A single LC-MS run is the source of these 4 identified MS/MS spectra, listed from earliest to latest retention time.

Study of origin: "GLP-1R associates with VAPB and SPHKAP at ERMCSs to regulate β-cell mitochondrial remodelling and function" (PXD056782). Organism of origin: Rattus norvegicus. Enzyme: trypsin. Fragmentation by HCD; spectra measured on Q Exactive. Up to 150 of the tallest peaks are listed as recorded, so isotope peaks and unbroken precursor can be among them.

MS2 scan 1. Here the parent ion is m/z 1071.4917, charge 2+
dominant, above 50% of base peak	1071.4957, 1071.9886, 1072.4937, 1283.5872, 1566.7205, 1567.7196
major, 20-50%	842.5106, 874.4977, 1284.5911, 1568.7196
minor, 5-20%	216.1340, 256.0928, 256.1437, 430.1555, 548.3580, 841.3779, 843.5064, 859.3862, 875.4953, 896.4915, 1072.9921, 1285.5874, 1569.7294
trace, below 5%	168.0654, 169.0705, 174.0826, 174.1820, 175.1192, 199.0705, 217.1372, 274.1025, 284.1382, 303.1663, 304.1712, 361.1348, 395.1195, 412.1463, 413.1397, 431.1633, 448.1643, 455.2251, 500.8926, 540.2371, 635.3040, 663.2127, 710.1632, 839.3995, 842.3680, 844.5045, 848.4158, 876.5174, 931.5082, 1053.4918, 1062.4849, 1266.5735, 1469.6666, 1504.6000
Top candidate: GSESSKPWPDATTYGTGSASR (prob. 90%)
Matched peaks: 175.1192 [y1+], 216.1340 [int. SK], 217.1372 [int. SK isotope], 256.0928 [b3-H2O+], 256.1437 [int. PW-CO], 274.1025 [b3+], 284.1382 [int. PW], 303.1663 [int. SSK], 361.1348 [b4+], 430.1555 [b5-H2O+], 431.1633 [b5-H2O+ isotope], 448.1643 [b5+], 635.3040 [y7+], 839.3995 [y16-NH3++], 841.3779 [b8-H2O+], 842.3680 [b8-NH3+], 859.3862 [b8+], 1053.4918 [y11-H2O+], 1062.4849 [precursor-H2O++], 1071.4957 [precursor++], 1071.9886 [precursor++ isotope], 1072.4937 [precursor++ 2nd isotope], 1072.9921 [precursor++ 3rd isotope], 1266.5735 [y13-NH3+], 1283.5872 [y13+], 1284.5911 [y13+ isotope], 1285.5874 [y13+ 2nd isotope], 1469.6666 [y14+], 1566.7205 [y15+], 1567.7196 [y15+ isotope], 1568.7196 [y15+ 2nd isotope], 1569.7294 [y15+ 3rd isotope]

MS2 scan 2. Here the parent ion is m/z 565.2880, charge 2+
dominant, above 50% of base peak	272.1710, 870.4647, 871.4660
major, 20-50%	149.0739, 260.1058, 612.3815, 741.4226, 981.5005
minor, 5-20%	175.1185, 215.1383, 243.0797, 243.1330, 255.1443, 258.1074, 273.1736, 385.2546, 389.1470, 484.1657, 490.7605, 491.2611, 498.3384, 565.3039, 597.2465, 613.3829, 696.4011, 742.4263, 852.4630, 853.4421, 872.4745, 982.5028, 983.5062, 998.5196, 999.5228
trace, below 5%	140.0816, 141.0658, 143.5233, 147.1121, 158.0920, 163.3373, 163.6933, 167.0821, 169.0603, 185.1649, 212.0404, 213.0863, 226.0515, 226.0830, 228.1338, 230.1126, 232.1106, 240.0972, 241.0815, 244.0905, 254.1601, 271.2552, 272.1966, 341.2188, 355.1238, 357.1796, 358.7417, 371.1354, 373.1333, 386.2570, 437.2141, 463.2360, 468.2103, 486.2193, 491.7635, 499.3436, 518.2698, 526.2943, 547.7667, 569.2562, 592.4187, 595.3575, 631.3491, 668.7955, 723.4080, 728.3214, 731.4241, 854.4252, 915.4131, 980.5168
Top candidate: MQEENLIPR (prob. 99%)
Matched peaks: 158.0920 [y1-NH3+], 175.1185 [y1+], 226.0830 [int. EN-H2O], 228.1338 [int. NL], 230.1126 [int. QE-CO], 232.1106 [a2+], 240.0972 [int. QE-H2O], 243.0797 [b2-NH3+], 244.0905 [int. EN], 254.1601 [y2-H2O+], 255.1443 [y2-NH3+], 258.1074 [int. QE], 260.1058 [b2+], 272.1710 [y2+], 273.1736 [y2+ isotope], 341.2188 [int. NLI], 355.1238 [int. EEN-H2O], 371.1354 [b3-H2O+], 373.1333 [int. EEN], 385.2546 [y3+], 386.2570 [y3+ isotope], 389.1470 [b3+], 486.2193 [int. EENL], 490.7605 [y8-H2O++], 491.2611 [y8-H2O++ isotope], 491.7635 [y8-H2O++ 2nd isotope], 498.3384 [y4+], 499.3436 [y4+ isotope], 595.3575 [y5-NH3+], 612.3815 [y5+], 613.3829 [y5+ isotope], 723.4080 [y6-H2O+], 741.4226 [y6+], 742.4263 [y6+ isotope], 852.4630 [y7-H2O+], 853.4421 [y7-NH3+], 870.4647 [y7+], 871.4660 [y7+ isotope], 872.4745 [y7+ 2nd isotope], 980.5168 [y8-H2O+], 981.5005 [y8-NH3+], 982.5028 [y8-NH3+ isotope], 983.5062 [y8-NH3+ 2nd isotope], 998.5196 [y8+], 999.5228 [y8+ isotope]

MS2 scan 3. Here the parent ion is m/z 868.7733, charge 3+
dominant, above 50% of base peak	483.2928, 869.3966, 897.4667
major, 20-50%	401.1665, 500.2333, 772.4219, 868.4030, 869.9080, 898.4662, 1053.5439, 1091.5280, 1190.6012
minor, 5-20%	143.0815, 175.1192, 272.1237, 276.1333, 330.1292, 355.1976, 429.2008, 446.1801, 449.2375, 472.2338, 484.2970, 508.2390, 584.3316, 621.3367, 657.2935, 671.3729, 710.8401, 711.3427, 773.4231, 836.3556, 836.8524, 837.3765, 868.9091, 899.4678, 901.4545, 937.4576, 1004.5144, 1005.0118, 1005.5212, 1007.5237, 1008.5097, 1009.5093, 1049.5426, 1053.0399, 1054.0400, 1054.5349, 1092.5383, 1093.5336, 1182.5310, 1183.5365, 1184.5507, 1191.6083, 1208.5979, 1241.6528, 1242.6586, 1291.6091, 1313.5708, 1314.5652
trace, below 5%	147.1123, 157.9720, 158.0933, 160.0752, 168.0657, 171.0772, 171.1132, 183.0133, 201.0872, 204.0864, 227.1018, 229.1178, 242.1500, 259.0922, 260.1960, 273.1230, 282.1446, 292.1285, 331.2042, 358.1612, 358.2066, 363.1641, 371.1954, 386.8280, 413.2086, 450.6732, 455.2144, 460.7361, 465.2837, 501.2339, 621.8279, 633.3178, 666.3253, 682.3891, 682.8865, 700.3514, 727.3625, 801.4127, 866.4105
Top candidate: AAEEVPPPSEGLTSAATVPESTPPAAK (prob. 90%)
Matched peaks: 143.0815 [b2+], 147.1123 [y1+], 242.1500 [y5++], 272.1237 [b3+], 282.1446 [int. PPS], 330.1292 [int. AEE], 358.1612 [int. EEV], 401.1665 [b4+], 429.2008 [int. AEEV], 449.2375 [y9++], 455.2144 [int. EEVP], 483.2928 [y5+], 484.2970 [y5+ isotope], 500.2333 [b5+], 501.2339 [b5+ isotope], 508.2390 [int. PPPSE], 671.3729 [y7+], 897.4667 [y9+], 898.4662 [y9+ isotope], 899.4678 [y9+ 2nd isotope], 1004.5144 [y21++], 1005.0118 [y21++ isotope], 1005.5212 [y21++ 2nd isotope], 1053.0399 [y22++]

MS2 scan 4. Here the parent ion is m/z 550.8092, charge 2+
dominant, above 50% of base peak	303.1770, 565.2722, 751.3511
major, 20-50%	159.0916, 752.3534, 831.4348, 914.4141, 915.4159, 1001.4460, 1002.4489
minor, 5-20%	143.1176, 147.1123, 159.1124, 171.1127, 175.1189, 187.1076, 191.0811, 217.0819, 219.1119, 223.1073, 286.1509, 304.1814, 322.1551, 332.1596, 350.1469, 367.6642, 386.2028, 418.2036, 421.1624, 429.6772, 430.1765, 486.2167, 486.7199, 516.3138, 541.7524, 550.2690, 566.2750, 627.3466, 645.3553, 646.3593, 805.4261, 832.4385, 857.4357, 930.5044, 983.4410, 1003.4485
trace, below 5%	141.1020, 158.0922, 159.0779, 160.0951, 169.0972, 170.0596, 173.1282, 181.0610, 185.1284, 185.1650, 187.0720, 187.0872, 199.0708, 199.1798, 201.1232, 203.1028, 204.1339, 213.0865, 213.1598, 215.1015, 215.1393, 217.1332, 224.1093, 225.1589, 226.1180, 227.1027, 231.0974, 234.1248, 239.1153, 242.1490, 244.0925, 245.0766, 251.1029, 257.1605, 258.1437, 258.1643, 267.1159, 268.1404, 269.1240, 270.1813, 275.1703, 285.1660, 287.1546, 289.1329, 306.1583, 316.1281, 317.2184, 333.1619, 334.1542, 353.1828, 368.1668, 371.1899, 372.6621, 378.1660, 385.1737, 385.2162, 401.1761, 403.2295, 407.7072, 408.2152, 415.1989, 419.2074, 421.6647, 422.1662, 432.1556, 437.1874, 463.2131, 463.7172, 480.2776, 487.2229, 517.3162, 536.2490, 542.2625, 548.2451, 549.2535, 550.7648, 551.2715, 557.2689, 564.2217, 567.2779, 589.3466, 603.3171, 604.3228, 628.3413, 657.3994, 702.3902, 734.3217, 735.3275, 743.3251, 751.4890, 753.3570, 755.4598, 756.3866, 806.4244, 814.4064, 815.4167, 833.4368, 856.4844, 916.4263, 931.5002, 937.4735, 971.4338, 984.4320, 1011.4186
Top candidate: GLVWELQQK (prob. 99%)
Matched peaks: 143.1176 [a2+], 147.1123 [y1+], 159.0916 [W immonium], 160.0951 [W immonium isotope], 171.1127 [b2+], 257.1605 [y2-H2O+], 258.1437 [y2-NH3+], 270.1813 [b3+], 275.1703 [y2+], 385.2162 [y3-H2O+], 386.2028 [y3-NH3+], 403.2295 [y3+], 407.7072 [y6-NH3++], 516.3138 [y4+], 517.3162 [y4+ isotope], 627.3466 [y5-H2O+], 645.3553 [y5+], 646.3593 [y5+ isotope], 814.4064 [y6-NH3+], 815.4167 [y6-NH3+ isotope], 831.4348 [y6+], 832.4385 [y6+ isotope], 833.4368 [y6+ 2nd isotope], 930.5044 [y7+], 931.5002 [y7+ isotope], 937.4735 [b8-NH3+]